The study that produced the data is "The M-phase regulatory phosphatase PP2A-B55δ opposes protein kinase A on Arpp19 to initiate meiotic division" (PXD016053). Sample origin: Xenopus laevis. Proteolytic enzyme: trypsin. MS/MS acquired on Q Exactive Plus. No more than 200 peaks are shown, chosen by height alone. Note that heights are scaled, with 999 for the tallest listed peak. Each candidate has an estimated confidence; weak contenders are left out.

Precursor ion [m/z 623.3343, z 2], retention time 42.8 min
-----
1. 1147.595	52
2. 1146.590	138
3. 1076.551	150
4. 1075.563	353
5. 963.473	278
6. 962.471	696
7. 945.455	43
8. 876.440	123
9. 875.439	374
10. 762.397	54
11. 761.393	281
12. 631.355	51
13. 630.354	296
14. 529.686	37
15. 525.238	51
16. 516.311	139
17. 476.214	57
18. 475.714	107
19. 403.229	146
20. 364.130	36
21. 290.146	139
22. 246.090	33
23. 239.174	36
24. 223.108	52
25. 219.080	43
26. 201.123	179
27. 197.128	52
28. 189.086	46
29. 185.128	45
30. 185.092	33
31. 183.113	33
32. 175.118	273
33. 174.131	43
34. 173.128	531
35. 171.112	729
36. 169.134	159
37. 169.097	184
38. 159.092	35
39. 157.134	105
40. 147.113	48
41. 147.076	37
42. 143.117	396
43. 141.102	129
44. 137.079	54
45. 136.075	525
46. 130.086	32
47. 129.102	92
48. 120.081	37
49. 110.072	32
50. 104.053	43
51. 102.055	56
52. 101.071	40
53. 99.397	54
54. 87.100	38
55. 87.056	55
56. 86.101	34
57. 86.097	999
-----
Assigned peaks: 175.118 y1, 290.146 y2, 403.229 y3, 516.311 y4, 630.354 y5, 761.393 y6, 875.439 y7, 962.471 y8, 1075.563 y9, 1146.590 y10, 171.112 b2, 143.117 a2, 157.134 internal AL-CO, 173.128 internal LS-CO, 183.113 internal LS-H2O, 185.128 internal AL, 201.123 internal LS, 246.090 internal NM, 86.097 imm(L/I), 87.056 imm(N), 104.053 imm(M), 87.100 imm(L/I) iso1, 174.131 internal LS-CO iso1, 631.355 y5 iso1, 762.397 y6 iso1, 876.440 y7 iso1, 963.473 y8 iso1, 1147.595 y10 iso1
Ranked matches:
  VALSNMNLIDR, very strong
Modifications: none
Elemental formula: C52H92N16O17S
Theoretical neutral mass: 1244.6547 Da
Matched intensity: 74%
Bond coverage: 10 of 10
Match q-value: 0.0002
Neutral mass: 1244.654 Da